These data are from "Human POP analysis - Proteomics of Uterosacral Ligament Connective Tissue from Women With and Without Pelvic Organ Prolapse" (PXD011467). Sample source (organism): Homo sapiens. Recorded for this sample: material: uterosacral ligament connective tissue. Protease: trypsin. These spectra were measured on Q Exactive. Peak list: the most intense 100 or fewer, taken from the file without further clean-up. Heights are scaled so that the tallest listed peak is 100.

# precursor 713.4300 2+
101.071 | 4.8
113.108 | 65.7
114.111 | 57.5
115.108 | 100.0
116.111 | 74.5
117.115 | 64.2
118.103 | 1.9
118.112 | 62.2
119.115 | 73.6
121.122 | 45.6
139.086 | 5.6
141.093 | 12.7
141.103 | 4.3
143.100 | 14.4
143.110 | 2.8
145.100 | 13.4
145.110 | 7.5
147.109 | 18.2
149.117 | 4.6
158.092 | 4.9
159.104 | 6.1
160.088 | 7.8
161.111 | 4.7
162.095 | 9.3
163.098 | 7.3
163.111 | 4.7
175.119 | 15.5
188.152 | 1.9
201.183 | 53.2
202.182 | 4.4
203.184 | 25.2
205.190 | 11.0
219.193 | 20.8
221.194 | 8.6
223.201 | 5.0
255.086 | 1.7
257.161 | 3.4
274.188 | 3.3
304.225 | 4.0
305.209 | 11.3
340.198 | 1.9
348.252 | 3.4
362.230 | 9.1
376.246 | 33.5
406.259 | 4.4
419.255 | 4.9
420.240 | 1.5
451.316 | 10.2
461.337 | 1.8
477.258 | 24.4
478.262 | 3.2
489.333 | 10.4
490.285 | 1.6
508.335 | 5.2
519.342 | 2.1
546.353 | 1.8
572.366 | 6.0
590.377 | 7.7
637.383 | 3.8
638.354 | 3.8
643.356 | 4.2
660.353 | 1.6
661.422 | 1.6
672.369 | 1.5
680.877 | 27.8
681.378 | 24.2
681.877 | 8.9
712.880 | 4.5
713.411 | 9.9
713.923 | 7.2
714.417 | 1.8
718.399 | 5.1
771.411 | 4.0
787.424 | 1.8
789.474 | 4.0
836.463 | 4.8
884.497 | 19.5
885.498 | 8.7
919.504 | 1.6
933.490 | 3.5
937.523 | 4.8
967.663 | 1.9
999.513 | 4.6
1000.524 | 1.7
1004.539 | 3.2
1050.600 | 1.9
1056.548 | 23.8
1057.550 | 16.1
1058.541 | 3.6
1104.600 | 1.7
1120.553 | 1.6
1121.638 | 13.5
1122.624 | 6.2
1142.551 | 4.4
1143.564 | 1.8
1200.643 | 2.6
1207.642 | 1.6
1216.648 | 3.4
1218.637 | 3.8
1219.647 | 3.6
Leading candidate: (itraq8)-AITAQEGK(itraq8)
Certainty: 99%
Mods: an iTRAQ 8-plex tag on the N-terminus and an iTRAQ 8-plex tag on K8
Formula: C48[13C]14H108N16[15N]2O19
Monoisotopic mass: 1424.8449 Da
Precursor error: +0.4 ppm
Matched intensity: 53%
Cleavages seen: 7 of 7
Protein match: Spectrin alpha chain, erythrocytic 1 (SPTA1, P02549)
Location: 1442-1449
Neutral mass: 1424.845 Da
Residues whose order the peaks leave open: none
Assignments: 101.071 is imm Q | 113.108 is tag reporter | 114.111 is tag reporter | 115.108 is tag reporter | 116.111 is tag reporter | 117.115 is tag reporter | 118.103 is tag reporter | 118.112 is tag reporter | 119.115 is tag reporter | 121.122 is tag reporter | 305.209 is cleaved tag | 348.252 is a1 | 376.246 is b1 | 451.316 is y1 | 461.337 is a2 | 489.333 is b2 | 508.335 is y2 | 572.366 is b3-H2O | 590.377 is b3 | 637.383 is y3 | 661.422 is b4 | 789.474 is b5 | 836.463 is y5 | 919.504 is y6-H2O | 937.523 is y6 | 1050.600 is y7